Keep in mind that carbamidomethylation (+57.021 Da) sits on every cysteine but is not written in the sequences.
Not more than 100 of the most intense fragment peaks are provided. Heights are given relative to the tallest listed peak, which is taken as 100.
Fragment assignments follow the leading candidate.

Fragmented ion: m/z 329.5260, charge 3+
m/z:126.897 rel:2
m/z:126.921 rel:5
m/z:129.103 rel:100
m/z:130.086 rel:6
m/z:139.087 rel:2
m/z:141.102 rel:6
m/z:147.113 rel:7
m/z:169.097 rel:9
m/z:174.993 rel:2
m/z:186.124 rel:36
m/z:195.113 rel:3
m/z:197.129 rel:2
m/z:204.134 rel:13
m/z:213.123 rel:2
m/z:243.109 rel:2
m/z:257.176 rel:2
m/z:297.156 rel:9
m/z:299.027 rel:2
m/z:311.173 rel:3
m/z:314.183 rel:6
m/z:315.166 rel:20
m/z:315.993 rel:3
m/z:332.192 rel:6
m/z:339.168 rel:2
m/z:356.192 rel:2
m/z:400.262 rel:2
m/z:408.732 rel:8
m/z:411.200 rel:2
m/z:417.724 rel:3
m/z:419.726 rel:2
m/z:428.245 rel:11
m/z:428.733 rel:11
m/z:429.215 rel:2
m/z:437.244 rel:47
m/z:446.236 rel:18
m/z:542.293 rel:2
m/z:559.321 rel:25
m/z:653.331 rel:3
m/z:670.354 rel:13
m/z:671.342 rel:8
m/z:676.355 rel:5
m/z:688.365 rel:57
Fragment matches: y1-H2O at 129.103, y1-NH3 at 130.086, b3-H2O^2 at 141.102, y1 at 147.113, y2-H2O at 186.124, y2 at 204.134, int. NQ at 243.109, y3-H2O at 314.183, y3-NH3 at 315.166, y3 at 332.192, int. LNQ at 356.192, y7^2 at 408.732, b4 at 428.245, y8-NH3^2 at 428.733, y4-NH3 at 429.215, y8^2 at 437.244, y4 at 446.236, y5-NH3 at 542.293, y5 at 559.321, y6-H2O at 670.354, y6-NH3 at 671.342, y6 at 688.365
Assignment: IGKELNQGK, probability 0.99
Elemental formula: C42H75N13O14
Precursor error: +0.5 ppm
Explained intensity: 86%
Measured neutral mass: 985.556 Da

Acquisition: Proteolysis: trypsin. The fragments were produced by HCD.